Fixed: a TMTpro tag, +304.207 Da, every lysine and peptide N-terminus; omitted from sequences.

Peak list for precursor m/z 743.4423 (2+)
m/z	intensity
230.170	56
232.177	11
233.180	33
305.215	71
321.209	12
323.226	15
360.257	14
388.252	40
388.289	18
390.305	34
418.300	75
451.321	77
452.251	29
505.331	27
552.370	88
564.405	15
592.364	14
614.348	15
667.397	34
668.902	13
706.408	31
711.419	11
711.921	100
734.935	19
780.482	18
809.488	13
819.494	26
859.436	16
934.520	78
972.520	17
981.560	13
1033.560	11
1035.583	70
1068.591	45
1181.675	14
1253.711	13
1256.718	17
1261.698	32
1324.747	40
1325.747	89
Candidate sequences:
#1 LSSNLDTK: 99%
Formula: C52[13C]14H114N12[15N]4O21; Precursor error: +0.3 ppm; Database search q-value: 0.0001; Protein match: Envoplakin (Evpl, Q9D952); Precursor neutral mass: 1484.870 Da
Ions assigned: cleaved tag 305.215, a1 390.305, b1 418.300, y1 451.321, b2 505.331, y2 552.370, b3 592.364, y3 667.397, b4 706.408, parent-17^2+ 734.935, y4 780.482, b5 819.494, b6 934.520, y6 981.560, y7 1068.591

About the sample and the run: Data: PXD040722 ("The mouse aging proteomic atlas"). The sample under study is from Mus musculus. Conditions of this sample: strain: C57BL/6J; genotype: wild type; mixed in run: ages 6, 15, 24 and 30 months. The digestion used trypsin. Run on Orbitrap Fusion Lumos.